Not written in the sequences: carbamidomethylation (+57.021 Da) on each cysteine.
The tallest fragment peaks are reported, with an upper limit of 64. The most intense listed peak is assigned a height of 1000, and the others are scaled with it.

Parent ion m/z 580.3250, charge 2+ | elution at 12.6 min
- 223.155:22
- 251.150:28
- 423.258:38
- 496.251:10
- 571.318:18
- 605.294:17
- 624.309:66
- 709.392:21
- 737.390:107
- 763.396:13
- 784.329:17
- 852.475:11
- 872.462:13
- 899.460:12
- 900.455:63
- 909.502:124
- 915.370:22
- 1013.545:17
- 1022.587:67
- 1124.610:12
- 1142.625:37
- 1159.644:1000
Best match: HLGTSQIYLK
Posterior probability: 99%
PTMs: none | Elemental formula: C53H86N14O15 | Monoisotopic mass: 1158.6397 Da | Mass error: -3.7 ppm | Bond coverage: 8 of 9 | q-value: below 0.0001 | Taxon: Akkermansia muciniphila | Order taken from the database: T4-S5
Explained peaks:
223.16  a2
251.15  b2
423.26  y3
496.25  b5
571.32  parent-H2O 2+
624.31  b6
737.39  b7
852.48  y7
872.46  a8
900.46  b8
909.50  y8
1013.55  b9
1022.59  y9
1159.64  parent

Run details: The analysed material came from Akkermansia muciniphila ATCC BAA-835. Recorded for this sample: strain: ATCC BAA-835; treatment: monoculture; medium: BHI base medium; material: cell pellet; time: 24 h. Digestion protease: trypsin. Tandem mass spectra were obtained on timsTOF Pro.